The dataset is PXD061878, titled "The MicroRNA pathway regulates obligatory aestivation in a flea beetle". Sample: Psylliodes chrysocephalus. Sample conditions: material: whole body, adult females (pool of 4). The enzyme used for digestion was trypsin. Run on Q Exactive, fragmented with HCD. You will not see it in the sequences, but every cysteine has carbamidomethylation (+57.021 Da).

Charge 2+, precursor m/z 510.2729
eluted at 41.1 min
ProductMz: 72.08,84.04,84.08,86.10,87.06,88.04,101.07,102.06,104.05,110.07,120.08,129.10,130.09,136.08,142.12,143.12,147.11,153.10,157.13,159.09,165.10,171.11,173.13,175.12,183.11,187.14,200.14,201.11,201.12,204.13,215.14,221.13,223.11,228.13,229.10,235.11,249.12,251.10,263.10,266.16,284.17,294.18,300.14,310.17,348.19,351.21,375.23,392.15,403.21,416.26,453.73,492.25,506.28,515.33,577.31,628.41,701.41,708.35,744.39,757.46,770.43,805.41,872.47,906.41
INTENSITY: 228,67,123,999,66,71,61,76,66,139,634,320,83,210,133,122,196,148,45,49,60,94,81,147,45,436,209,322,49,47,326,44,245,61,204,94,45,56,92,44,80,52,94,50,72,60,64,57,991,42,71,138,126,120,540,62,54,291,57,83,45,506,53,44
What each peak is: 86.10 [Imm-L/I]; 104.05 [Imm-M]; 173.13 [internal LS-28]; 175.12 [y1]; 183.11 [internal LS-18]; 187.14 [a2]; 201.11 [internal PM-28]; 201.12 [internal LS]; 215.14 [b2]; 229.10 [internal PM]; 294.18 [b3-18]; 300.14 [internal PMA]; 375.23 [y3]; 403.21 [y7^2+]; 453.73 [y8^2+]; 506.28 [y4]; 577.31 [y5]; 708.35 [y6]; 805.41 [y7]
Ranked matches:
1. ITPMAMLSR	0.99
Modifications: none
Theoretical neutral mass: 1018.5304 Da
Intensity explained: 53%
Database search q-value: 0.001
From protein: MoaB/Mog domain-containing protein (PSYICH_LOCUS999, A0A9P0CEH3)
Protein positions: 109-117
Precursor neutral mass: 1018.531 Da
Order not fixed by the main ion series: L7-S8